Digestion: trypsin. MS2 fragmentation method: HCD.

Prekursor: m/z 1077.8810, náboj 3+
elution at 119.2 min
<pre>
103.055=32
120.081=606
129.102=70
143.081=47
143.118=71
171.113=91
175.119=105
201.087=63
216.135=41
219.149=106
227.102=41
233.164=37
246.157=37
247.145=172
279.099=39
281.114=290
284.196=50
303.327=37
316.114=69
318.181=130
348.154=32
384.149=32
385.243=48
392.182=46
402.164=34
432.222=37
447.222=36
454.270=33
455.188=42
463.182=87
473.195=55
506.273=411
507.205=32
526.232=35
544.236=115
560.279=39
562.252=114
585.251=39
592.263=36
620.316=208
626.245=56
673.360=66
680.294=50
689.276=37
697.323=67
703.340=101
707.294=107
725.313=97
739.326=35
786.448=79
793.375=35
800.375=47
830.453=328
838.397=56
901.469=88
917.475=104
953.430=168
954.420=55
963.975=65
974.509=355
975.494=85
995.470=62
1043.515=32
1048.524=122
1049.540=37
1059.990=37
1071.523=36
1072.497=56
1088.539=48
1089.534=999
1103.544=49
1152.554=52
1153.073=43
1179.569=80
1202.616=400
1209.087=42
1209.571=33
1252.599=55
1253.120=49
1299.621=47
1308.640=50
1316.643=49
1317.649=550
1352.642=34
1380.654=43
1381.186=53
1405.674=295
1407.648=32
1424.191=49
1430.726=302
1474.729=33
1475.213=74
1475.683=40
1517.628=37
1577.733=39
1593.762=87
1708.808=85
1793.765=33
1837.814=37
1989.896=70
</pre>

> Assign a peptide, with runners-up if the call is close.
1. GLLTSGAQSLVSKPVSEGDPEMFDILQQER, near certain

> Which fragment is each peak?
- 175.119: y1
- 432.222: y3
- 560.279: y4
- 673.360: y5
- 786.448: y6
- 901.469: y7
- 1048.524: y8
- 1179.569: y9
- 1308.640: y10
- 1405.674: y11
- 703.340: y11++
- 1577.733: y13
- 1989.896: y17
- 995.470: y17++
- 1152.554: y20++
- 1209.087: y21++
- 1252.599: y22++
- 1316.643: y23++
- 1380.654: y25++
- 1424.191: y26++
- 1474.729: y27++
- 171.113: b2
- 284.196: b3
- 385.243: b4
- 454.270: b5-H2O
- 143.118: a2
- 585.251: int PVSEGD
- 120.081: F immonium